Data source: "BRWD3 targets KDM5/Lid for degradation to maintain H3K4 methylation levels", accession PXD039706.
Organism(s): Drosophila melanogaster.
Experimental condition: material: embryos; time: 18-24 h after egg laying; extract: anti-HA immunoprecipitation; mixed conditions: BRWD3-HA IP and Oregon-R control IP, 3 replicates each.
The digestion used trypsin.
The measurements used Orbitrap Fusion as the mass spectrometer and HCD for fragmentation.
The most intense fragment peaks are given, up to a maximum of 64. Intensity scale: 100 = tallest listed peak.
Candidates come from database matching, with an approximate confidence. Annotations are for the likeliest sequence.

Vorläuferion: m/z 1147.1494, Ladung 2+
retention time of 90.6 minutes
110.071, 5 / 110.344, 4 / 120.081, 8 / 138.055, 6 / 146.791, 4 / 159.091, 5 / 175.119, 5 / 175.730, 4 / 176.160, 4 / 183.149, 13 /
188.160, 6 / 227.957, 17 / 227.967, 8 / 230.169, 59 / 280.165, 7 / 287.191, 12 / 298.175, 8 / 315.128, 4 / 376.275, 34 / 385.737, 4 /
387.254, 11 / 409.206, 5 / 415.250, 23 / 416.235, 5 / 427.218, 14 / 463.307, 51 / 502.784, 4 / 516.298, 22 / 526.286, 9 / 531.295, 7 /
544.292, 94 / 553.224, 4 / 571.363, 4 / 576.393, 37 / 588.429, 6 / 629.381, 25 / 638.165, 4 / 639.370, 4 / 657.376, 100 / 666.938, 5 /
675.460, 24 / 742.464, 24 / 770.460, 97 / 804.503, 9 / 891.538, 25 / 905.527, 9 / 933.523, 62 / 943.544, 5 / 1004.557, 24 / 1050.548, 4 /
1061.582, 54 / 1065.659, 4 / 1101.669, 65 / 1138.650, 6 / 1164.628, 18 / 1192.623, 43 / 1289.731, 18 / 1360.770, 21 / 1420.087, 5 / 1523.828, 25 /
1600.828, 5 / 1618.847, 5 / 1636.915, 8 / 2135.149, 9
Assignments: {"230.169": "intact tag", "280.165": "internal PIS-H2O", "287.191": "b1", "298.175": "internal PIS", "376.275": "y1", "387.254": "a2", "415.250": "b2", "427.218": "internal PISE", "463.307": "y2", "516.298": "a3", "526.286": "b3-H2O", "544.292": "b3", "576.393": "y3", "629.381": "a4", "639.370": "b4-H2O", "657.376": "b4", "675.460": "y4", "742.464": "a5", "770.460": "b5", "804.503": "y5", "891.538": "y6", "905.527": "a6", "933.523": "b6", "1004.557": "b7", "1061.582": "b8", "1101.669": "y8", "1164.628": "a9", "1192.623": "b9", "1289.731": "y10", "1360.770": "y11", "1523.828": "y12", "1600.828": "b13-H2O", "1618.847": "b13", "1636.915": "y13"}
Peptide: (tmt)-GQELIYAGMPISEVLSK(tmt) [99%]
Elemental formula: C98[13C]8H175N21[15N]2O30S | Precursor error: +1.6 ppm | Share of listed intensity explained: 86% | Backbone bonds with an ion: 15 of 16 | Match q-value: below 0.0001 | Measured neutral mass: 2292.284 Da